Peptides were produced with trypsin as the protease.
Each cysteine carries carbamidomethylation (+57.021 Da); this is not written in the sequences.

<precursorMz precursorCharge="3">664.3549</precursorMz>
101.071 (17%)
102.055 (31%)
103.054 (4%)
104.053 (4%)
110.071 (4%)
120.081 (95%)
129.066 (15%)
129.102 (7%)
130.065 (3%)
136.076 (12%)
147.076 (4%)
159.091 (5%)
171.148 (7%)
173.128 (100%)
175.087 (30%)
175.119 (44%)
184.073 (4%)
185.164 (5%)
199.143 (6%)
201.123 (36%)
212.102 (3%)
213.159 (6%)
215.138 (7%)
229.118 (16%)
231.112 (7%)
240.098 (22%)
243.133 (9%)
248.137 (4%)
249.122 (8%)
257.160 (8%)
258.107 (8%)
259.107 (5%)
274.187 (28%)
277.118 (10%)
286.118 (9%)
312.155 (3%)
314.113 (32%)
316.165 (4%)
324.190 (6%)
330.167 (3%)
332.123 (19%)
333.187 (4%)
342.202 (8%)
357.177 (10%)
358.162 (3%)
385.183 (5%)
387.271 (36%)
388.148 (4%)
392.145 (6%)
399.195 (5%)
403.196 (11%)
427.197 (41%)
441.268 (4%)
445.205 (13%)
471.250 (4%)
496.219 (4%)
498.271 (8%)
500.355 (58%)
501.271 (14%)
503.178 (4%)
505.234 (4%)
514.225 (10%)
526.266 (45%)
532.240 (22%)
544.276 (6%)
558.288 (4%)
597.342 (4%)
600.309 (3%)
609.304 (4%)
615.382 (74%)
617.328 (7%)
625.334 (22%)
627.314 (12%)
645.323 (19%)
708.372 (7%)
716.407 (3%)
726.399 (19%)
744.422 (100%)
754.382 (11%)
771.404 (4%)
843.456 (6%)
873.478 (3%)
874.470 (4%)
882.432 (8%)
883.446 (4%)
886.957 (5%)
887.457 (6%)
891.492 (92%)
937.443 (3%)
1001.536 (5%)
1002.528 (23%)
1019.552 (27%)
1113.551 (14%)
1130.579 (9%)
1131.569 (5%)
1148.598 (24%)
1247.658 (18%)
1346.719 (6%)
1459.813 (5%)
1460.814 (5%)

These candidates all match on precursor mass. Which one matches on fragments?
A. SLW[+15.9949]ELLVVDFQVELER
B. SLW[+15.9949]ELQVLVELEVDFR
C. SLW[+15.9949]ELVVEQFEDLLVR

C

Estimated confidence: very likely
Labelled peaks: 101.071 [immonium Q], 102.055 [immonium E], 120.081 [immonium F], 159.091 [immonium W], 171.148 [internal-VV-28], 173.128 [a2], 175.119 [y1], 185.164 [internal-LV-28], 199.143 [internal-VV], 201.123 [b2], 213.159 [internal-LV], 215.138 [internal-EL-28], 229.118 [internal-VE], 240.098 [internal-EQ-18], 243.133 [internal-EL], 249.122 [internal-FE-28], 257.160 [y2-17], 258.107 [internal-EQ], 259.107 [internal-FE-18], 274.187 [y2], 277.118 [internal-FE], 314.113 [internal-W[+15.9949]E-18], 316.165 [internal-LW[+15.9949]], 324.190 [internal-ELV-18], 332.123 [internal-W[+15.9949]E], 342.202 [internal-ELV], 357.177 [internal-VEQ], 358.162 [internal-EDL], 385.183 [b3-18], 387.271 [y3], 392.145 [internal-FED], 403.196 [b3], 427.197 [internal-LW[+15.9949]E-18], 441.268 [internal-ELVV], 445.205 [internal-LW[+15.9949]E], 500.355 [y4], 501.271 [y8-18(2+)], 514.225 [b4-18], 532.240 [b4], 544.276 [internal-W[+15.9949]ELV], 558.288 [internal-LW[+15.9949]EL], 615.382 [y5], 617.328 [a5], 627.314 [b5-18], 645.323 [b5], 744.422 [y6], 843.456 [b7], 873.478 [y7-18], 874.470 [y7-17], 886.957 [y14-18(2+)], 887.457 [y14-17(2+)], 891.492 [y7], 1001.536 [y8-18], 1002.528 [y8-17], 1019.552 [y8], 1130.579 [y9-18], 1131.569 [y9-17], 1148.598 [y9], 1247.658 [y10], 1346.719 [y11], 1459.813 [y12], 1460.814 [y12 isotope]